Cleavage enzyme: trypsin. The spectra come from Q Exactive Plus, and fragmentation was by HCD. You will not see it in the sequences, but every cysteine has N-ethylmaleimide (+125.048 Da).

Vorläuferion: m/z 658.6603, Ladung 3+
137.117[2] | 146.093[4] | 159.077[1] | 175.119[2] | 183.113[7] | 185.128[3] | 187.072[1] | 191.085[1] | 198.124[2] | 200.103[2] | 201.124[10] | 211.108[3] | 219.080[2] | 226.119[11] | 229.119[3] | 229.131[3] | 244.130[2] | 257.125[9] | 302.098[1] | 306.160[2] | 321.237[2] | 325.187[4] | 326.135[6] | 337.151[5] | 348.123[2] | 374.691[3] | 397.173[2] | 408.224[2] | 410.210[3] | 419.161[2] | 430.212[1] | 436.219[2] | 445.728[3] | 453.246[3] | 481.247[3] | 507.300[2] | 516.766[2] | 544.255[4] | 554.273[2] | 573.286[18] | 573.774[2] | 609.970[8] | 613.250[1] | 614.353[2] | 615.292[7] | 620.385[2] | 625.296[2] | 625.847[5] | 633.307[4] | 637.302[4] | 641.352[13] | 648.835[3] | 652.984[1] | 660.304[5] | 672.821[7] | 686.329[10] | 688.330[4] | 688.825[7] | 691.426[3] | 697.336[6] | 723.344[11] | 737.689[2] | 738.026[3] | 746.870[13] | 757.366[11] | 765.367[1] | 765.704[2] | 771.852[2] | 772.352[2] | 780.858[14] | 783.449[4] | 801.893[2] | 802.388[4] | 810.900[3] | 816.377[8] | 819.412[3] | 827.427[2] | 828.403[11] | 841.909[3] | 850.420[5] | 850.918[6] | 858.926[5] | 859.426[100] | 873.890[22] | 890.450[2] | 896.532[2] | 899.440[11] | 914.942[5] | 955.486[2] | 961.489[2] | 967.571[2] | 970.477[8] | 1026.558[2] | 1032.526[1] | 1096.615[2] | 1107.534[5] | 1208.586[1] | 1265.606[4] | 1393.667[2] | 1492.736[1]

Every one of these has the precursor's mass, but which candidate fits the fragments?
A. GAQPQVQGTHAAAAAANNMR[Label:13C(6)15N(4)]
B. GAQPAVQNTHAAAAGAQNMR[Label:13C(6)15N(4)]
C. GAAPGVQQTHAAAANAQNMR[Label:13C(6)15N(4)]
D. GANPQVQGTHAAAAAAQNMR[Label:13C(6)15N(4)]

A
How many b and y ions match? 21 for A, 13 for B, 9 for C and 2 for D.

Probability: 0.99
Interpreted peaks: 185.13: y1 | 430.21: y3 | 544.26: y4 | 615.29: y5 | 686.33: y6 | 757.37: y7 | 828.40: y8 | 899.44: y9 | 970.48: y10 | 1107.53: y11 | 554.27: y11^2 | 1208.59: y12 | 1265.61: y13 | 633.31: y13^2 | 1393.67: y14 | 697.34: y14^2 | 1492.74: y15 | 746.87: y15^2 | 810.90: y16^2 | 859.43: y17^2 | 573.29: y17^3 | 257.13: b3 | 688.33: y14-H2O^2 | 688.83: y14-NH3^2 | 801.89: y16-H2O^2 | 802.39: y16-NH3^2 | 850.92: y17-NH3^2 | 914.94: y18-NH3^2 | 337.15: b4-NH3 | 229.13: a3 | 652.98: parent-NH3^3 | 159.08: GT internal | 198.12: QP-CO internal | 200.10: AQ internal | 226.12: QP internal | 325.19: PQV internal | 453.25: QPQV internal